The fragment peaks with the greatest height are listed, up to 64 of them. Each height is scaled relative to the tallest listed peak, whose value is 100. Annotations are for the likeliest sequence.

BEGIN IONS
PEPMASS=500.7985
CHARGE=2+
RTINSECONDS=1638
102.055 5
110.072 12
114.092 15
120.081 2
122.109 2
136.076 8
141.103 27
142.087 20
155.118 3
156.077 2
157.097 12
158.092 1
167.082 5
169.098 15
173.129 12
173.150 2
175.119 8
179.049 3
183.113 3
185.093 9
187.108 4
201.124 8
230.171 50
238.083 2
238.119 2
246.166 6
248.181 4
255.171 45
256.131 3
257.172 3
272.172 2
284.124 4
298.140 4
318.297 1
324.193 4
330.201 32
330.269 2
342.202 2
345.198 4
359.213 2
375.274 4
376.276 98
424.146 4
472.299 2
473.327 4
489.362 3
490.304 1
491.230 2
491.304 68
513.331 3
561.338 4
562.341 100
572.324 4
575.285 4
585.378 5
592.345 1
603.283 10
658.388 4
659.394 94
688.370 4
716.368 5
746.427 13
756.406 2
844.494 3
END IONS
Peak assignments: {"y3+": 562.34, "y1+": 376.28, "y4+": 659.39, "y2+": 491.30, "whole tag": 230.17, "b2+": 255.17, "y4++": 330.20, "internal PA-CO": 141.10, "b1+": 142.09, "a1+": 114.09, "internal PA": 169.10, "y5+": 746.43, "internal SP-CO": 157.10, "internal LS-CO": 173.13, "internal SP": 185.09, "internal LS": 201.12, "internal SP-H2O": 167.08, "internal PAD": 284.12, "b3-H2O+": 324.19, "internal LS-H2O": 183.11, "internal SPA": 256.13, "internal SPA-H2O": 238.12, "b3+": 342.20}
Peptide candidates:
1. [Acetyl]-VLSPADK[TMT6plex] | 99%
Elemental formula: C42[13C]4H78N9[15N]O14; Theoretical neutral mass: 999.5804 Da; Precursor mass error: +2.1 ppm; Share of listed intensity explained: 81%; Bond coverage: 6 of 6; Source protein: Hemoglobin subunit alpha (HBA1, P69905); Species: Homo sapiens; Neutral mass: 999.582 Da

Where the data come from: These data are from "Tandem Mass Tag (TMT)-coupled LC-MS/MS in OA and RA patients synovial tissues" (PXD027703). Species: Homo sapiens. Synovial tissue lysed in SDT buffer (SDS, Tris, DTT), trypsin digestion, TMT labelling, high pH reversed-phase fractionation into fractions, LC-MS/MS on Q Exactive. Experimental condition: run type: fraction series; material: synovial tissue; mixed groups: rheumatoid arthritis pools and osteoarthritis pools; extract: high pH reversed-phase peptide fraction. Proteins were subjected to digestion with trypsin. Recorded with HCD fragmentation (instrument: Q Exactive).